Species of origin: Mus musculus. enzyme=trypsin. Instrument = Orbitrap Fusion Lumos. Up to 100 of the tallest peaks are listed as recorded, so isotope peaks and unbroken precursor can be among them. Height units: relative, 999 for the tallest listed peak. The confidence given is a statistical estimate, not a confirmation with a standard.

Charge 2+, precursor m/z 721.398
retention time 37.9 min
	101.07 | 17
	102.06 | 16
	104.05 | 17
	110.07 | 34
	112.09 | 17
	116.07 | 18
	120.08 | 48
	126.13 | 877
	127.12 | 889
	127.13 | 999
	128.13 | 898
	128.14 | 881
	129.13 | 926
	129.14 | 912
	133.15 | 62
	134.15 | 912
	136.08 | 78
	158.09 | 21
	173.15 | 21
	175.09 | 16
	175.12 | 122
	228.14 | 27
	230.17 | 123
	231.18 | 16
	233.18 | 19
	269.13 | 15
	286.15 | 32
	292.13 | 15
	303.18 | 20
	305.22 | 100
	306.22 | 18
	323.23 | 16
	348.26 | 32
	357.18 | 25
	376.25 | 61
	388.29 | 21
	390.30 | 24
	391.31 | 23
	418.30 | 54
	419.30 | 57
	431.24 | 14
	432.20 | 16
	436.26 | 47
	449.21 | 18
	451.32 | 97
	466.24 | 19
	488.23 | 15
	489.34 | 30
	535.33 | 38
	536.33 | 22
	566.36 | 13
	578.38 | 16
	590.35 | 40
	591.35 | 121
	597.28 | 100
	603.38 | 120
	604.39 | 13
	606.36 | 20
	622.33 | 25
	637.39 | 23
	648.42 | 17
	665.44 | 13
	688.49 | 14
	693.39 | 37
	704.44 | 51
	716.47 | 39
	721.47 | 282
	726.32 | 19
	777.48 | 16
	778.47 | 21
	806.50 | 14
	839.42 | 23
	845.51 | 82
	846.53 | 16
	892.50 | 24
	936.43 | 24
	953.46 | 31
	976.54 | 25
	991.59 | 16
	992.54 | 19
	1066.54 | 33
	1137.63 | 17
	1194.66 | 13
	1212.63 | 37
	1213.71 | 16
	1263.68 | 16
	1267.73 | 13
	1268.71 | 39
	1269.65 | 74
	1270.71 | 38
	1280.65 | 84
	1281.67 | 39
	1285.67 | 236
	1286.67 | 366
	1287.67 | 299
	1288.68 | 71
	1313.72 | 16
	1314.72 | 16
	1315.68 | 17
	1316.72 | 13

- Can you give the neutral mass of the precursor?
  The calculation (m/z − 1.00728) × 2 returns 1440.781 Da.

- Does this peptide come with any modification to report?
  Yes, this peptide carries a TMTpro tag on the N-terminus.

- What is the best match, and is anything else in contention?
  #1 [TMTpro]-AINIEMYQR, probability 0.99

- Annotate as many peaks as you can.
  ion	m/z
y(1)+	175.12
y(2)+	303.18
y(3)+	466.24
y(4)+	597.28
y(5)+	726.32
y(6)+	839.42
y(7)+	953.46
y(8)+	1066.54
b(1)+	376.25
b(2)+	489.34
b(3)+	603.38
b(4)+	716.47
b(5)+	845.51
b(6)+	976.54
y(1)-NH3+	158.09
y(2)-NH3+	286.15
y(3)-NH3+	449.21
y(7)-NH3+	936.43
a(1)+	348.26
internal NIE	357.18
Imm-Q	101.07
Imm-E	102.06
Imm-M	104.05
Imm-R-NH3	112.09
Imm-Y	136.08
tag ion	305.22
reporter ion	126.13
reporter ion	127.12
reporter ion	127.13
reporter ion	128.13
reporter ion	128.14
reporter ion	129.13
reporter ion	129.14
reporter ion	133.15
reporter ion	134.15
b(3)+ isotope	604.39

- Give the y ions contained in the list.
  y1, y2, y3, y4, y5, y6, y7 and y8.

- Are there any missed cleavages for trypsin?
  It has none.